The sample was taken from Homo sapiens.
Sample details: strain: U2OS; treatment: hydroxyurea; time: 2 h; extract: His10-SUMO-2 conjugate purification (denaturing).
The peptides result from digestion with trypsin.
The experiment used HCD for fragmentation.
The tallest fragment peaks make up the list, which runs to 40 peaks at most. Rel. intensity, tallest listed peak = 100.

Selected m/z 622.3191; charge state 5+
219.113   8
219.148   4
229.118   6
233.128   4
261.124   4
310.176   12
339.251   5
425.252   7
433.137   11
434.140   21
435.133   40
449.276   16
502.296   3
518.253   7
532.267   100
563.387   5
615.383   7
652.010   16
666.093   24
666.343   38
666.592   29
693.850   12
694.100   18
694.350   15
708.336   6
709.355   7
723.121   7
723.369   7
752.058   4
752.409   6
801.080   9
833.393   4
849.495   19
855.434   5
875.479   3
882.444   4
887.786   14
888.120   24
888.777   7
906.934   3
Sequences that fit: {"AFVEPYFKGDERETSLQNFPHIEVVR": "probable"}
Chemical formula: C142H211N37O42 | Calculated monoisotopic mass: 3106.5512 Da | Precursor error: +2.5 ppm | Source protein: DNA endonuclease RBBP8 (RBBP8, Q99708) | Taxon: Homo sapiens | Neutral mass: 3106.559 Da | Stretches of unproven order: A1-F2, V3-E4, G9-D10, E11-F19, P20-H21, E23-R26
Annotated peaks:
  219.113 b2
  425.252 y7^2+
  502.296 y4
  615.383 y5
  652.010 y16^3+
  709.355 y18^3+
  752.058 y19^3+
  801.080 y20^3+
  849.495 y7
  855.434 y21^3+
  887.786 y22^3+
  888.120 y22^3+ isotope